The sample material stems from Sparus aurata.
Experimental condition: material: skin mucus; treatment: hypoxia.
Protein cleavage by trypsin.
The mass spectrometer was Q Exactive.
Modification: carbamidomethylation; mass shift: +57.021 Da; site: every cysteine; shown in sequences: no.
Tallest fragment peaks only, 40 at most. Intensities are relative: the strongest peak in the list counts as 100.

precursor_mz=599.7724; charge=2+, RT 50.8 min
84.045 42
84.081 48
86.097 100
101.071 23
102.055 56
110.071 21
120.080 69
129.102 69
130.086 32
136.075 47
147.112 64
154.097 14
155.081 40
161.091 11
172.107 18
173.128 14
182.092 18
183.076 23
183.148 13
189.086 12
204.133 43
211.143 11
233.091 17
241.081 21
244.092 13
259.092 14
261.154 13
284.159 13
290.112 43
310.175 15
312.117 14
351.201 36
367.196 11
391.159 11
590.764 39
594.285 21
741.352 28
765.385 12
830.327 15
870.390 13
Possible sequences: {"QAEEFNEFGK": "confident"}
Chemical formula: C53H75N13O19
Theoretical neutral mass: 1197.5302 Da
Explained intensity: 64%
Bonds covered: 6 of 9
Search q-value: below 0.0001
Protein: AIG1-type G domain-containing protein (A0A671UBE0)
Location: 910-919
Stretches of unproven order: Q1-E3, N6-E7
Labelled peaks:
m/z 147.112: y1
m/z 204.133: y2
m/z 351.201: y3
m/z 594.285: y5
m/z 741.352: y6
m/z 870.390: y7
m/z 129.102: y1-H2O
m/z 130.086: y1-NH3
m/z 182.092: b2-H2O
m/z 183.076: b2-NH3
m/z 312.117: b3-NH3
m/z 830.327: b7-H2O
m/z 101.071: a1
m/z 172.107: a2
m/z 590.764: precursor-H2O^2
m/z 241.081: internal-EE-H2O
m/z 244.092: internal-NE
m/z 259.092: internal-EE
m/z 391.159: internal-EFN
m/z 84.045: immonium E-H2O
m/z 84.081: immonium K-NH3
m/z 102.055: immonium E
m/z 120.080: immonium F